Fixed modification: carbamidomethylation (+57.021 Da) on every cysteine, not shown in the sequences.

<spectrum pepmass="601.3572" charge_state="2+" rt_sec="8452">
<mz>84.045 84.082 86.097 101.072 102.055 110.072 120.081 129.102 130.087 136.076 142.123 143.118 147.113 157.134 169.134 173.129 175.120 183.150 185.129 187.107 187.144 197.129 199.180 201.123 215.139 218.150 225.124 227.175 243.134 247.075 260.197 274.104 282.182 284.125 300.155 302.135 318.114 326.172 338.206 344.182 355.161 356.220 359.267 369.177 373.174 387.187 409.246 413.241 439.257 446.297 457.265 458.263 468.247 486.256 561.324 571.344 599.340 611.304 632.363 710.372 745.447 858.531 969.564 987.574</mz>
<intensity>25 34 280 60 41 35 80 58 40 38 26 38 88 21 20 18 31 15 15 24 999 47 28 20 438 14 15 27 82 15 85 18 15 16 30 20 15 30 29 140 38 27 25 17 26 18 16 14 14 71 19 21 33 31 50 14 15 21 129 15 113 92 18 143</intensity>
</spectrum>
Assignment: TLELLADSVLK - confident, 99%
Formula: C54H96N12O18
Calculated mass: 1200.6966 Da
Precursor error: +2.7 ppm
Bonds covered: 9 of 10
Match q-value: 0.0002
From protein: Dynein heavy chain, cytoplasmic (dhc-1, Q19020)
Taxon: Caenorhabditis elegans
Observed mass: 1200.700 Da
Order not fixed by the main ion series: T1-L2
Labelled peaks:
a2+ 187.144
b2+ 215.139
Imm-L/I 86.097
y9+ 987.574
b3+ 344.182
y6+ 632.363
y7+ 745.447
y8+ 858.531
y1+ 147.113
y2+ 260.197
int(LE) 243.134
y4+ 446.297
y1-H2O+ 129.102
y5+ 561.324
b2-H2O+ 197.129
Imm-E 102.055
y1-NH3+ 130.087
Imm-K-NH3 84.082
b3-H2O+ 326.172
int(LAD) 300.155
int(LEL-H2O) 338.206
int(LL-CO) 199.180
int(LEL) 356.220
int(LL) 227.175
int(ADSV) 373.174
Imm-E-H2O 84.045
y3+ 359.267
int(SV) 187.107
int(LA-CO) 157.134
int(DSV) 302.135
b4+ 457.265
y9-H2O+ 969.564
int(LADS) 387.187
int(ADS) 274.104
int(DSV-H2O) 284.125
int(LA) 185.129
int(LE-H2O) 225.124
b4-H2O+ 439.257
int(LLAD) 413.241

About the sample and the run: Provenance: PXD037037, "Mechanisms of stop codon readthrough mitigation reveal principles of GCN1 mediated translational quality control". Species in the dataset: Caenorhabditis elegans and Homo sapiens. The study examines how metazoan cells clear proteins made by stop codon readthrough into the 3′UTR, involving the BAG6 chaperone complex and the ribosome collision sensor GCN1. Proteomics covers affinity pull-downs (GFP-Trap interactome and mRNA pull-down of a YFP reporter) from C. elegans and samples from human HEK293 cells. Enzymatic digestion was performed using trypsin. Note that the data were acquired on Q Exactive HF with HCD fragmentation.